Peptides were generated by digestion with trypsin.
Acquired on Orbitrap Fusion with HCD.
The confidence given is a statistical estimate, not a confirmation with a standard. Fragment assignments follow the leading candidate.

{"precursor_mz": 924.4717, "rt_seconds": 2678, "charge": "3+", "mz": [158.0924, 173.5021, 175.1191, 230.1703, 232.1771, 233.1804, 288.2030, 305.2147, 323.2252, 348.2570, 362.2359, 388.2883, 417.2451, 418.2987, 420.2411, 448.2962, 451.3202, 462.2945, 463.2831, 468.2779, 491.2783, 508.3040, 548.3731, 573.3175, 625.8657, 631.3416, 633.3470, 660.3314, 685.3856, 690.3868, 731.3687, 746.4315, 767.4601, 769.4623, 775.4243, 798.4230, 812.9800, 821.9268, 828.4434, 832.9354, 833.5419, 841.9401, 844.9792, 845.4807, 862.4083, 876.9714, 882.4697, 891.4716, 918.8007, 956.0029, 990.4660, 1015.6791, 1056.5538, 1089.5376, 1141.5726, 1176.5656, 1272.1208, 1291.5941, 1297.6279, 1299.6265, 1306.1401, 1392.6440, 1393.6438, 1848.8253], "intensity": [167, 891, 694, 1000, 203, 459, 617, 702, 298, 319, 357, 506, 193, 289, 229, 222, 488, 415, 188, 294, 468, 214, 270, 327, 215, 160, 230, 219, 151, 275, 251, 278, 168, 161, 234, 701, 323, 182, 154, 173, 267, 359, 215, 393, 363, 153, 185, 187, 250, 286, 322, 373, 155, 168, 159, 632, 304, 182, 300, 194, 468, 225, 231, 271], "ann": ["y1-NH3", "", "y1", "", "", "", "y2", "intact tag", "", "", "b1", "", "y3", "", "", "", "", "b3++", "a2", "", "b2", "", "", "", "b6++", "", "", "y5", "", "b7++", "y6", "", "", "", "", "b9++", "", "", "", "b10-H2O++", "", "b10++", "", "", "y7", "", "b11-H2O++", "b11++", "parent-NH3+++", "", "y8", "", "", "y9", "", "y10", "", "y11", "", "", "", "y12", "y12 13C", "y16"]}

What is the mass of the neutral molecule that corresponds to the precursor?
Computed: 2770.393 Da. Method: (m/z − 1.00728) × 3.

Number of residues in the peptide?
The peptide has 19 residues.

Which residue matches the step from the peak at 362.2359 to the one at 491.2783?
Gap of 129.0424 observed, consistent with residue mass 129.0426 for glutamate (E).

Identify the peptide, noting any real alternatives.
- [TMTpro]-GEK[TMTpro]PETETDSVQMANEELR (99%)

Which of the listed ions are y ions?
y1, y2, y3, y5, y6, y7, y8, y9, y10, y11, y12 and y16.